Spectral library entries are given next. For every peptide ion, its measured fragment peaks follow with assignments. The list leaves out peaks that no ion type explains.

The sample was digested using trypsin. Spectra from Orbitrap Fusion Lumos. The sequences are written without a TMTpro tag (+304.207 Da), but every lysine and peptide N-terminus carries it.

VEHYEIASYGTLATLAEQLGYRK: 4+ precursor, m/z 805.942
110.071;6 (imm H)
136.075;10 (imm Y)
293.112;4 (internal YE)
305.214;2 (tag ion)
335.695;39 (b3²⁺)
404.282;5 (b1)
417.227;22 (b4²⁺)
481.748;100 (b5²⁺)
533.324;18 (b2)
538.290;28 (b6²⁺)
573.808;16 (b7²⁺)
608.318;19 (b8-H2O²⁺)
617.324;7 (b8²⁺)
634.867;4 (y8²⁺)
670.383;21 (b3)
691.409;5 (y9²⁺)
727.365;3 (b10²⁺)
741.933;11 (y10²⁺)
768.881;5 (b11-H2O²⁺)
777.450;19 (y11²⁺)
827.503;3 (y4)
833.448;3 (b4)
833.992;9 (y12²⁺)
884.516;6 (y13²⁺)
913.027;19 (y14²⁺)
962.488;5 (b5)
994.557;7 (y15²⁺)
1029.570;2 (y16-NH3²⁺)
1038.074;12 (y16²⁺)
1068.649;2 (y6)
1073.594;9 (y17²⁺)
1075.576;3 (b6)
1130.132;2 (y18²⁺)
1146.606;2 (b7)
1197.690;4 (y7)
1268.728;6 (y8)
1381.808;4 (y9)
1482.856;4 (y10)
1553.896;3 (y11)
How sure: almost certain

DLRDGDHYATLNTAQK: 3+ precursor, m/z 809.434
305.214;14 (tag ion)
420.242;73 (b1)
451.318;57 (y1)
488.753;100 (b6²⁺)
579.378;42 (y2)
638.815;44 (b8²⁺)
650.414;48 (y3)
665.819;13 (b9-NH3²⁺)
674.332;31 (b9²⁺)
674.835;37 (b9²⁺+i)
715.853;37 (b10-H2O²⁺)
724.857;37 (b10²⁺)
751.461;39 (y4)
781.400;21 (b11²⁺)
803.763;66 (precursor-NH3³⁺)
838.426;55 (b12²⁺)
865.507;37 (y5)
879.938;17 (b13-H2O²⁺)
924.465;16 (b14²⁺)
976.499;56 (b6)
1004.032;20 (y15²⁺)
1004.536;38 (y15²⁺+i)
1079.640;12 (y7)
1080.638;13 (y7+i)
1448.701;11 (b10)
1450.804;15 (y10)
How sure: almost certain

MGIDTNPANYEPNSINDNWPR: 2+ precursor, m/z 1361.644
272.172;16 (y2)
305.215;8 (tag ion)
408.260;18 (a1)
436.254;44 (b1)
493.275;29 (b2)
555.270;8 (y4-NH3)
572.292;80 (y4)
578.365;23 (a3)
606.359;28 (b3)
721.386;80 (b4)
801.363;10 (y6)
822.434;24 (b5)
908.480;15 (a6)
918.470;12 (b6-H2O)
936.474;100 (b6)
1212.571;68 (y10)
1218.615;15 (b9)
1341.626;17 (y11)
1353.140;23 (precursor-NH3²⁺)
1510.711;15 (b11)
1618.728;15 (y13)
1769.796;11 (y15-NH3)
1786.809;20 (y15)
How sure: almost certain

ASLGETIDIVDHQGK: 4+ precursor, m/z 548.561
110.071;17 (imm H)
201.123;13 (internal SL)
229.117;11 (internal ID)
253.093;11 (internal DH)
266.124;9 (internal HQ)
305.214;13 (tag ion)
330.165;15 (internal TID)
348.255;5 (a1)
352.161;12 (internal VDH)
376.251;34 (b1)
381.150;10 (internal DHQ)
387.232;50 (y4²⁺)
436.231;7 (y5-NH3²⁺)
444.746;23 (y5²⁺)
445.275;21 (b2-H2O)
451.319;54 (y1)
463.282;96 (b2)
494.279;46 (y6²⁺)
508.340;100 (y2)
550.821;24 (y7²⁺)
558.356;12 (b3-H2O)
576.366;50 (b3)
599.328;12 (y8-H2O²⁺)
608.334;94 (y8²⁺)
619.372;17 (y3-NH3)
633.387;75 (b4)
636.399;68 (y3)
664.878;26 (y9²⁺)
715.399;13 (y10²⁺)
734.435;14 (a5)
762.430;64 (b5)
773.456;11 (y4)
779.918;8 (y11²⁺)
799.427;8 (y12-H2O²⁺)
845.466;28 (b6-H2O)
863.479;25 (b6)
888.485;21 (y5)
How sure: almost certain

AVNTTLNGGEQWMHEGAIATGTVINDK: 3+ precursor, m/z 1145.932
110.071;26 (imm H)
267.108;15 (internal HE)
305.214;20 (tag ion)
348.257;13 (a1)
376.251;53 (b1)
395.166;12 (internal HEGA)
451.320;100 (y1)
475.320;47 (b2)
566.346;33 (y2)
589.362;26 (b3)
680.390;85 (y3)
690.410;23 (b4)
791.457;40 (b5)
793.472;54 (y4)
865.471;17 (y14²⁺)
865.977;25 (y14²⁺+i)
886.530;10 (b6-H2O)
892.544;22 (y5)
904.545;35 (b6)
922.459;23 (b14²⁺)
922.959;38 (b14²⁺+i)
986.978;26 (b15²⁺)
987.480;55 (b15²⁺+i)
1015.492;29 (b16²⁺)
1015.988;64 (b16²⁺+i)
1018.582;29 (b7)
1050.616;39 (y7)
1051.008;49 (b17²⁺)
1051.500;70 (b17²⁺+i)
1143.568;30 (y18-H2O²⁺)
1151.658;40 (y8)
1222.702;44 (y9)
1223.701;46 (y9+i)
1261.675;24 (b10)
1335.782;22 (y10)
1389.726;22 (b11)
1390.735;27 (b11+i)
1463.834;29 (y12)
1464.842;30 (y12+i)
1592.891;16 (y13)
1706.843;14 (b13)
1707.850;23 (b13+i)
1729.940;10 (y14)
How sure: almost certain